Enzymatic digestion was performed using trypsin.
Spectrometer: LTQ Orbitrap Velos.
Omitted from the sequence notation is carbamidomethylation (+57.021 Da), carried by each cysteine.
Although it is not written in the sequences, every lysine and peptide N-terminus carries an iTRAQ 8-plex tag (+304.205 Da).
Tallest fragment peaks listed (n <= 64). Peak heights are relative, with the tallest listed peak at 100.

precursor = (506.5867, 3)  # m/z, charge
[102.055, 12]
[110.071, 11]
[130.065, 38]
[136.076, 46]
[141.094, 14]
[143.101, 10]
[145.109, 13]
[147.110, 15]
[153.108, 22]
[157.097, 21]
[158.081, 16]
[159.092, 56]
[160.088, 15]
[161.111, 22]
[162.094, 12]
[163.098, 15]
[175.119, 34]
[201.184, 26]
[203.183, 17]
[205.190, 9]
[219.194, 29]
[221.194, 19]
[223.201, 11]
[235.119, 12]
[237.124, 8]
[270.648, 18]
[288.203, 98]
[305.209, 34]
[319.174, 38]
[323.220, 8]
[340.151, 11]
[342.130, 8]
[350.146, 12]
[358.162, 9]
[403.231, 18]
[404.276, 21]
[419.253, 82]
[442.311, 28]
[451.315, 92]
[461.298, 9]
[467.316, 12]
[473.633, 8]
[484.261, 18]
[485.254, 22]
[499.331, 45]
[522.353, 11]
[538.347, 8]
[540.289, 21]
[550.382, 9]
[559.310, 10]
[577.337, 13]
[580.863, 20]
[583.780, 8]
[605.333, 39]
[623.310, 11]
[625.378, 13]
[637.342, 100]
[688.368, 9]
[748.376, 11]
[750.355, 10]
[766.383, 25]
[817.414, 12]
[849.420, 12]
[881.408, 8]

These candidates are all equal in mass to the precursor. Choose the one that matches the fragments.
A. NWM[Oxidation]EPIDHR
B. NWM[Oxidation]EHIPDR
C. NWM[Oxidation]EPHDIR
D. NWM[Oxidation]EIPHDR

C, i.e. NWM[Oxidation]EPHDIR.

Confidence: 99%
Assignments: 102.055 (immonium E), 110.071 (immonium H), 159.092 (immonium W), 175.119 (y1), 270.648 (y4^2), 288.203 (y2), 319.174 (y5^2), 350.146 (int(PHD)), 403.231 (y3), 419.253 (b1), 485.254 (p-CH4SO^3), 540.289 (y4), 577.337 (a2), 605.333 (b2), 637.342 (y5), 688.368 (b3-CH4SO), 748.376 (y6-H2O), 766.383 (y6), 817.414 (b4-CH4SO), 849.420 (y7-CH4SO), 881.408 (b4)